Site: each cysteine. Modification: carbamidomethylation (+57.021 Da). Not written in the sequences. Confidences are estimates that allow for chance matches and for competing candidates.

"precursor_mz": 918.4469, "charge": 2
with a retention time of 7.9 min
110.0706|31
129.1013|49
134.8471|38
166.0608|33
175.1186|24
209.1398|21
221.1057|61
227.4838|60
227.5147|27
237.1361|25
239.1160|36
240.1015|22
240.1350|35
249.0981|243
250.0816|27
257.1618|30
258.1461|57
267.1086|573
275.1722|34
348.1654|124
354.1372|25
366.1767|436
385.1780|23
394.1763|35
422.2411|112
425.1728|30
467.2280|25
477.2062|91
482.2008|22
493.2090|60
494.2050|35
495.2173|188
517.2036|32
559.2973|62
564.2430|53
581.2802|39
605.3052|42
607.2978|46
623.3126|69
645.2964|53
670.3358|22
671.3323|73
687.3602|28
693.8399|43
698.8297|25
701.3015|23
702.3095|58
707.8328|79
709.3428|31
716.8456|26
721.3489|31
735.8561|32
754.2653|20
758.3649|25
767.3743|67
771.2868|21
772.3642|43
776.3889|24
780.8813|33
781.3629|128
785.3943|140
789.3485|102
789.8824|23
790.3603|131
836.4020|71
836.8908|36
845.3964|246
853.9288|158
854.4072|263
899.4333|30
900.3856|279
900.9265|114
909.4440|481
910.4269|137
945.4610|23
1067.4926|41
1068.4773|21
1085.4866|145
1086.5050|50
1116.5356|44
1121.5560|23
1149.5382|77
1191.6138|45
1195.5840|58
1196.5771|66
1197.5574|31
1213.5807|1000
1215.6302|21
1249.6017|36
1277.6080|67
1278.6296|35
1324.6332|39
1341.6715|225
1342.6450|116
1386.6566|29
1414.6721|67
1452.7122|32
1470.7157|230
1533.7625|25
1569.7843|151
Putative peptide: unassigned
Precursor neutral mass: 1834.879 Da

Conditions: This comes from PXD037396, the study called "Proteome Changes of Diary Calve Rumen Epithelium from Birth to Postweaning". Sample origin: Bos taurus. The sample: strain: Holstein; material: rumen epithelium. For digestion, trypsin was used. MS2 spectra: HCD, acquired on Q Exactive HF.